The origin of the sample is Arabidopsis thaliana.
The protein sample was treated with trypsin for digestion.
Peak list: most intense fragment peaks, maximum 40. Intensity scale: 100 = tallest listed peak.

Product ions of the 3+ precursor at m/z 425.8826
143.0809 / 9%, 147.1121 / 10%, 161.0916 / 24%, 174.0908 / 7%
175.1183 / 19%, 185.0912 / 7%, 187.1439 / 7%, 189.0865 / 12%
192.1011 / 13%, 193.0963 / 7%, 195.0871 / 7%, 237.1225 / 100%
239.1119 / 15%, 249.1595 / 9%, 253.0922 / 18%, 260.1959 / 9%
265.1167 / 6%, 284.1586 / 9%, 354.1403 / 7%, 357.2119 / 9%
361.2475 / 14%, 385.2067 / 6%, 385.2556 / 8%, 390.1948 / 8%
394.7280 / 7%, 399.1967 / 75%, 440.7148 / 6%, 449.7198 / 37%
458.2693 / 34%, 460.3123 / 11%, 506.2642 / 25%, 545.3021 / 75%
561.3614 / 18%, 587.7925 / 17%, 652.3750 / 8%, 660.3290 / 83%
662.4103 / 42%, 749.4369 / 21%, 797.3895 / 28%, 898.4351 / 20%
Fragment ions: y1 175.1183, y4 458.2693, y5 545.3021, y6 660.3290, y7 797.3895, y7++ 399.1967, y8 898.4351, y8++ 449.7198, y9++ 506.2642, y10++ 587.7925, b2 265.1167, y7-H2O++ 390.1948, y8-H2O++ 440.7148, a2 237.1225, SP internal 185.0912, TH internal 239.1119, HD internal 253.0922, PSV internal 284.1586, THD internal 354.1403
Interpretation: TYLTHDSPSVR (confidence 0.99)
Calculated mass: 1274.6255 Da
Bonds covered: 8 of 10
Measured neutral mass: 1274.626 Da
Cleavage: one end was not made by the enzyme